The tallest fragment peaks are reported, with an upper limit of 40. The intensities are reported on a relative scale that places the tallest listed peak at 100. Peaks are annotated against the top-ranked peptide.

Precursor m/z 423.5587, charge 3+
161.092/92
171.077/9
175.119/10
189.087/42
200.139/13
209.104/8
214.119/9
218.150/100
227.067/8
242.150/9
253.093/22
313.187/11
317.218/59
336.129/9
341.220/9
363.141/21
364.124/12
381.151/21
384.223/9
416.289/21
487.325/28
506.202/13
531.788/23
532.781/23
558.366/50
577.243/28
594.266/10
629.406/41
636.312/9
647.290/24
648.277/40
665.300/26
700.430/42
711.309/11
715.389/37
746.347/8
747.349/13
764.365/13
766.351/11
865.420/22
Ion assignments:
218.15	y2
317.22	y3
416.29	y4
487.33	y5
558.37	y6
629.41	y7
700.43	y8
189.09	b2
711.31	b7
200.14	y2-H2O
531.79	y11-H2O²⁺
171.08	b2-H2O
161.09	a2
209.10	int. HA
214.12	int. AAA
242.15	int. AAV
253.09	int. DH
313.19	int. AAAV
341.22	int. AAVV
381.15	int. QDH
Sequence: STQDHAAAAVVAK, high, 99%
Precursor mass error: +1.7 ppm
Intensity explained: 64%
Termini: one end was not made by the enzyme
Order not shown by the fragments: S1-T2, Q3-H5, A12-K13

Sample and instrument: The peptides come from proteins digested with trypsin. Note that the data were acquired on Q Exactive with HCD fragmentation.